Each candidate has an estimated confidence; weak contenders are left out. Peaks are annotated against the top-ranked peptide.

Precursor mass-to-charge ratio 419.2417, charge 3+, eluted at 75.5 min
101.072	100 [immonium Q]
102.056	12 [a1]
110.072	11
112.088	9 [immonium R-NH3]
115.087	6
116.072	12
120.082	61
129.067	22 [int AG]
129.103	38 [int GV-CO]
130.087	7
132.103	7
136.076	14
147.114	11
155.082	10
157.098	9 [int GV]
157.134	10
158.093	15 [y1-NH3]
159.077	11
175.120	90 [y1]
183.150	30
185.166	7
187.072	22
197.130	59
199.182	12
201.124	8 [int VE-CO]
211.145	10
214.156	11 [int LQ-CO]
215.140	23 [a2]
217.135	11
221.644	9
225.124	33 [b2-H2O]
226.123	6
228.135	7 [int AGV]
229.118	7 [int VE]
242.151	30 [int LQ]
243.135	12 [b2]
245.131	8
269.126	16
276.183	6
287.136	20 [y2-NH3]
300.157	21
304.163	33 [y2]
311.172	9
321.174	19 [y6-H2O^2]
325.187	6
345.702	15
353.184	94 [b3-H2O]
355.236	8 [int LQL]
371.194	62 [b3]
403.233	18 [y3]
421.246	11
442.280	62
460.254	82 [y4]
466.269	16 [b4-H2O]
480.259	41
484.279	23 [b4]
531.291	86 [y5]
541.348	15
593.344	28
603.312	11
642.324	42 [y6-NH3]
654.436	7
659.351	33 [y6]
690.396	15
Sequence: ELQLIQAGVER
Probability: 99%
Formula: C54H94N16O18
Monoisotopic mass: 1254.6932 Da
Mass error: +8.0 ppm
Explained intensity: 62%
Bonds covered: 9 of 10
Stretches of unproven order: E1-L2

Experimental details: Species sampled: Candida albicans. The sample: material: isolated mitochondria; extract: FASP trypsin digest. Proteins were proteolysed with trypsin. Instrument = LTQ Orbitrap Elite; fragmentation = HCD.